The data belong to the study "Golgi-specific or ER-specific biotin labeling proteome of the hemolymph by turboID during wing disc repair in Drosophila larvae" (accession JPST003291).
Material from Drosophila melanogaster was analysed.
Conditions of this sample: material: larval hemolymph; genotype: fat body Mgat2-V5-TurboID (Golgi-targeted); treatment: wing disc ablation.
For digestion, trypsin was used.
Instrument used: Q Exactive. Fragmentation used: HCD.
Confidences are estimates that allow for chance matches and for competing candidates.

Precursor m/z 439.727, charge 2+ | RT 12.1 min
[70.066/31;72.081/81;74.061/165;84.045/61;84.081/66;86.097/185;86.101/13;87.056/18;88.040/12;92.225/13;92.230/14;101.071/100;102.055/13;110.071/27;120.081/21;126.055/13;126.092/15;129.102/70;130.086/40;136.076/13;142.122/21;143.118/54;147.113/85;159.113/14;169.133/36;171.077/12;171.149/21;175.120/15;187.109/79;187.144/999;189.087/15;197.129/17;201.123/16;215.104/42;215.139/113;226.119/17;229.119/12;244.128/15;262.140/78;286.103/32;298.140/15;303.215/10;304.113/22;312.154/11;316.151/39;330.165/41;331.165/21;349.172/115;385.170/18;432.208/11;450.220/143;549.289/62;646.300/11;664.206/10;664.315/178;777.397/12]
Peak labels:
y1: 147.113
y2: 262.140
y3: 349.172
y4: 450.220
y5: 549.289
y6: 664.315
y7: 777.397
b2: 215.139
b3: 330.165
y1-H2O: 129.102
y1-NH3: 130.086
y2-H2O: 244.128
y3-H2O: 331.165
y4-H2O: 432.208
y6-H2O: 646.300
b2-H2O: 197.129
b3-H2O: 312.154
a1: 74.061
a2: 187.144
int(TS-H2O): 171.077
int(DV-CO): 187.109
int(TS): 189.087
int(VT): 201.123
int(DV): 215.104
int(LD): 229.119
int(TSD-H2O): 286.103
int(DVT-H2O): 298.140
int(TSD): 304.113
int(DVT): 316.151
imm(V): 72.081
imm(K-NH3): 84.081
imm(L/I): 86.097
imm(D): 88.040
First choice: TLDVTSDK
Certainty: confident
Chemical formula: C36H63N9O16
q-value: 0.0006
Organism: Drosophila melanogaster